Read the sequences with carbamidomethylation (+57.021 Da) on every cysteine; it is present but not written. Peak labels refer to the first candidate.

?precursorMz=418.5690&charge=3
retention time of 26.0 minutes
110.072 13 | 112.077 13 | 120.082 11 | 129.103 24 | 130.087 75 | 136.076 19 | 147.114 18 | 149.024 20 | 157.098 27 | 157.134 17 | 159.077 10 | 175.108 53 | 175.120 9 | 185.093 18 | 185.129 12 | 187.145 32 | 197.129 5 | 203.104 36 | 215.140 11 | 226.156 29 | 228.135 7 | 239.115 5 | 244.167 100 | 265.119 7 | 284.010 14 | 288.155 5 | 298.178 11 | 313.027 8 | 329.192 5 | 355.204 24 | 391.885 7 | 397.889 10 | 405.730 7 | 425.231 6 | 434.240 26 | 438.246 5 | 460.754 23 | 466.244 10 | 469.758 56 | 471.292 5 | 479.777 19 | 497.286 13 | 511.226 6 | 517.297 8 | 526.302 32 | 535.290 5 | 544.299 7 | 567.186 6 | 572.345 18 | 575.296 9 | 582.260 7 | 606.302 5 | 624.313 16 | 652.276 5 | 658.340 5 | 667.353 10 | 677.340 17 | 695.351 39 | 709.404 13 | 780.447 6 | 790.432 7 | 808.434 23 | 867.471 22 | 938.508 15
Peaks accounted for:
* 147.114 = y(1) +K
* 244.167 = y(2) +P
* 471.292 = y(4) +NI
* 572.345 = y(5) +T
* 709.404 = y(6) +H
* 355.204 = y(6)++
* 405.730 = y(7)++ +T
* 867.471 = y(8) +G
* 434.240 = y(8)++
* 938.508 = y(9) +A
* 469.758 = y(9)++
* 526.302 = y(10)++ +L
* 203.104 = b(2) +TT
* 129.103 = y(1)-H2O
* 130.087 = y(1)-NH3
* 226.156 = y(2)-H2O
* 425.231 = y(8)-H2O++
* 460.754 = y(9)-H2O++
* 517.297 = y(10)-H2O++
* 185.093 = b(2)-H2O
* 298.178 = b(3)-H2O
* 175.108 = a(2)
* 157.134 = internal LA-CO
* 159.077 = internal GT
* 185.129 = internal LA
* 187.145 = internal TL-CO
* 197.129 = internal TL-H2O
* 215.140 = internal TL
* 228.135 = internal NI
* 239.115 = internal TH
* 466.244 = internal HTNI
* 110.072 = imm(H)
Potential peptides:
1) TTLAGTHTNIPK - 0.99
Mods: none
Molecular formula: C54H92N16O18
Monoisotopic mass: 1252.6776 Da
Mass error: +6.1 ppm
Matched intensity: 67%
Measured neutral mass: 1252.685 Da
Stretches of unproven order: N9-I10

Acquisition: Sample from Homo sapiens. Fragmentation was carried out by HCD.